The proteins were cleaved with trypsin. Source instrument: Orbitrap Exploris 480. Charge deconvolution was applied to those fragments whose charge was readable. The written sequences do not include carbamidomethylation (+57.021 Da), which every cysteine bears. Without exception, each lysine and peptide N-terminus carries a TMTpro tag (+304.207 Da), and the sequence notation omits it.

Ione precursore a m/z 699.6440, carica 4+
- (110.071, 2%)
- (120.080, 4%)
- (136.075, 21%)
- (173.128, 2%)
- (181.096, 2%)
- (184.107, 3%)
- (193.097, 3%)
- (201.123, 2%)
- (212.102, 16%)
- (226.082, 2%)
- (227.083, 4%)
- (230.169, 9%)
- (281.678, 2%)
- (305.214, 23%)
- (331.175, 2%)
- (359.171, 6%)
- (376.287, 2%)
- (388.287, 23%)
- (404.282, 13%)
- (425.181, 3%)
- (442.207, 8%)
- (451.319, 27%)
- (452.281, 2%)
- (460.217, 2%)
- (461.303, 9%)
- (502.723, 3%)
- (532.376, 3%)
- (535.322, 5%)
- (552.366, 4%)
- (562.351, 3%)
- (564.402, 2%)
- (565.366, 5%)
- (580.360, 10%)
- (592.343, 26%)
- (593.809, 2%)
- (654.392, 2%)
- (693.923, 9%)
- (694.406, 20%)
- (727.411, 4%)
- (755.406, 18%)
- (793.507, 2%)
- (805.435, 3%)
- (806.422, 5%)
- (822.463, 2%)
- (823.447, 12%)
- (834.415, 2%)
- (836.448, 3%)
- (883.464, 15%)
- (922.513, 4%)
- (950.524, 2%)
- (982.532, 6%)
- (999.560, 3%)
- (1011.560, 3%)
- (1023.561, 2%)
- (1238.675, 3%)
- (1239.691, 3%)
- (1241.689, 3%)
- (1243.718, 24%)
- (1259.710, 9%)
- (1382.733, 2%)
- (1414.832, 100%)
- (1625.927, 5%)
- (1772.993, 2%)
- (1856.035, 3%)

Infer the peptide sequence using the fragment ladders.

Charge 4+ and m/z 699.6440 put the neutral mass of the precursor at 2794.547 Da.

y series | from C-terminus | start H2O + H+ (19.018):
y1 451.319: +432.301 = K(+304.21)
y2 580.360: +129.041 = E
y3 694.406: +114.046 = N
y4 823.447: +129.041 = E
y5 922.513: +99.066 = V
y6 1023.561: +101.048 = T
MH+ - last y ion: 1771.99 = a gap of unknown composition

Reading the b ions from the N-terminus, with a proton (1.007) as the start:
b1 404.282: +403.275 = V with the terminal +304.21
b2 535.322: +131.040 = M
b3 592.343: +57.021 = G
b4 755.406: +163.063 = Y
b5 883.464: +128.058 = Q
b6 982.532: +99.068 = V
b7 1414.832: +432.300 = K(+304.21)
b9 1625.927: +211.095 = perhaps N + P (order unknown)
b10 1772.993: +147.066 = F

What the steps support is VMGYQVK[211.095 Da]FTVENEK; they leave the rest open.

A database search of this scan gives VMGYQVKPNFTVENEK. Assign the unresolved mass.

PN weighs 211.096, for the gap of 211.095.
Its calculated mass is 2794.551 Da, and the precursor gives 2794.547.

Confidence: almost certain
Assigned peaks:
| m/z | ion |
|---|---|
| 120.080 | imm. F |
| 136.075 | imm. Y |
| 173.128 | internal-TV-28 |
| 184.107 | internal-PN-28 |
| 201.123 | internal-TV |
| 212.102 | internal-PN |
| 281.678 | y2-18^2 |
| 305.214 | tag ion |
| 359.171 | internal-PNF |
| 376.287 | a1 |
| 404.282 | b1 |
| 451.319 | y1 |
| 460.217 | internal-PNFT |
| 532.376 | internal-VK |
| 535.322 | b2 |
| 562.351 | y2-18 |
| 580.360 | y2 |
| 592.343 | b3 |
| 694.406 | y3 |
| 727.411 | a4 |
| 755.406 | b4 |
| 805.435 | y4-18 |
| 806.422 | y4-17 |
| 823.447 | y4 |
| 883.464 | b5 |
| 922.513 | y5 |
| 982.532 | b6 |
| 1023.561 | y6 |
| 1414.832 | b7 |
| 1625.927 | b9 |
| 1772.993 | b10 |
| 1856.035 | b11-18 |